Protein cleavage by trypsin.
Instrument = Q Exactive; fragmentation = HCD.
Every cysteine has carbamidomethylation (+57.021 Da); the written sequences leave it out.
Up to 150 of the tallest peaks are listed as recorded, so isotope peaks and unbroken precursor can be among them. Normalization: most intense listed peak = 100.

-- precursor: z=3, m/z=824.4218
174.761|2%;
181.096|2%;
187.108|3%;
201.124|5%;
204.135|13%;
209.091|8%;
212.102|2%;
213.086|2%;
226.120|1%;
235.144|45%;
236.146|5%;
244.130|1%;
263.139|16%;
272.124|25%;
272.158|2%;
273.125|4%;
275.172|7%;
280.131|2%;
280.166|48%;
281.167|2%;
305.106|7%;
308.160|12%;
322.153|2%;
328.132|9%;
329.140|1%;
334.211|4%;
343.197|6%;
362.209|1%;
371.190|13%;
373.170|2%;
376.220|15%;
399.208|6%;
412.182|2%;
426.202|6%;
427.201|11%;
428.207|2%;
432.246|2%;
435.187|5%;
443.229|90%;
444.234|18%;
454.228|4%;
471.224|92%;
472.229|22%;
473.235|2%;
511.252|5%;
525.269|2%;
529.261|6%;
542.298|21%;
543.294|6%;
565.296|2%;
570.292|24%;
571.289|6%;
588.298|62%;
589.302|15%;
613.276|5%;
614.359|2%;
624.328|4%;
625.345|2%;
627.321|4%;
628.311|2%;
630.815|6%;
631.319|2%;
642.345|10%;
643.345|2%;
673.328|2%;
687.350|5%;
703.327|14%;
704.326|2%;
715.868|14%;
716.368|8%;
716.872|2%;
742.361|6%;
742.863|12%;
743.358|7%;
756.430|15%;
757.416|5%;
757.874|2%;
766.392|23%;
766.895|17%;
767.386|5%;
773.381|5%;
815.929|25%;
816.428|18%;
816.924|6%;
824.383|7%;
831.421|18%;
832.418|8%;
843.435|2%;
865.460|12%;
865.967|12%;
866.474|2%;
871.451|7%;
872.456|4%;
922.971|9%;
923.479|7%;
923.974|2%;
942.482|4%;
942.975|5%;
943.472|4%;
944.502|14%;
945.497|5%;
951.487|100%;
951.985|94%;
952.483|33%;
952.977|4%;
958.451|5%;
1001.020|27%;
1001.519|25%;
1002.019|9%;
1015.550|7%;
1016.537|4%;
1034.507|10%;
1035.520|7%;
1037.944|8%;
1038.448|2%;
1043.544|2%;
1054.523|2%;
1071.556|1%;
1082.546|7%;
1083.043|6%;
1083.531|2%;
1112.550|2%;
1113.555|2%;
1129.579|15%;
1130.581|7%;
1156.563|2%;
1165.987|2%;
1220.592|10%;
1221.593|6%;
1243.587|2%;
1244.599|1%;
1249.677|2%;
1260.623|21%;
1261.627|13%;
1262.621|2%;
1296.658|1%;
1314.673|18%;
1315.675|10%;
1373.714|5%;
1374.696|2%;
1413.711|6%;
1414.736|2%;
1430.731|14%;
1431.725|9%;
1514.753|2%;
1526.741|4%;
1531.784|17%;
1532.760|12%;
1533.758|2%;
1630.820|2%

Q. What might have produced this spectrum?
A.
1. (-17.03)-QPVYVGDVVTGIMNAIKDPDTAGK (99%)

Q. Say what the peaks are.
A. 181.096 a2, 187.108 y2-NH3, 201.124 int(VT), 204.135 y2, 209.091 b2, 213.086 int(DP), 235.144 int(VY-CO), 236.146 int(VY-CO) M+1, 244.130 int(KD), 263.139 int(VY), 272.124 int(VGD), 272.158 int(TGI), 273.125 int(VGD) M+1, 275.172 y3, 280.166 a3, 281.167 a3 M+1, 308.160 b3, 362.209 int(VYV), 371.190 int(VGDV), 376.220 y4, 435.187 int(YVGD), 443.229 a4, 444.234 a4 M+1, 471.224 b4, 472.229 b4 M+1, 473.235 b4 M+2, 542.298 a5, 565.296 y11(2+), 570.292 b5, 588.298 y6, 589.302 y6 M+1, 627.321 b6, 630.815 y12(2+), 631.319 y12(2+) M+1, 687.350 y13(2+), 703.327 y7, 704.326 y7 M+1, 715.868 y14(2+), 716.368 y14(2+) M+1, 716.872 y14(2+) M+2, 757.874 y15-NH3(2+), 766.392 y15(2+), 766.895 y15(2+) M+1, 815.929 y16(2+), 816.428 y16(2+) M+1, 816.924 y16(2+) M+2, 831.421 y8, 832.418 y8 M+1, 865.460 y17(2+), 865.967 y17(2+) M+1, 866.474 y17(2+) M+2, 922.971 y18(2+), 923.479 y18(2+) M+1, 923.974 y18(2+) M+2, 942.482 b18(2+), 942.975 y19-NH3(2+), 943.472 y19-NH3(2+) M+1, 944.502 y9, 945.497 y9 M+1, 951.487 y19(2+), 951.985 y19(2+) M+1, 952.483 y19(2+) M+2, 952.977 y19(2+) M+3, 1001.020 y20(2+), 1001.519 y20(2+) M+1, 1002.019 y20(2+) M+2, 1015.550 y10, 1082.546 y21(2+), 1083.043 y21(2+) M+1, 1112.550 y11-NH3, 1113.555 y11-NH3 M+1, 1129.579 y11, 1130.581 y11 M+1, 1243.587 y12-NH3, 1244.599 y12-NH3 M+1, 1260.623 y12, 1261.627 y12 M+1, 1262.621 y12 M+2, 1373.714 y13, 1413.711 y14-NH3, 1430.731 y14, 1431.725 y14 M+1, 1514.753 y15-NH3, 1531.784 y15

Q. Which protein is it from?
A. NADH dehydrogenase [ubiquinone] 1 alpha subcomplex subunit 9, mitochondrial (PSYICH_LOCUS11014, A0A9P0GI26), residues 248 to 271.

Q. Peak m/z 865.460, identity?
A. Identity of m/z 865.460: y17(2+) - the last 17 residues (VVTGIMNAIKDPDTAGK), charge 2+.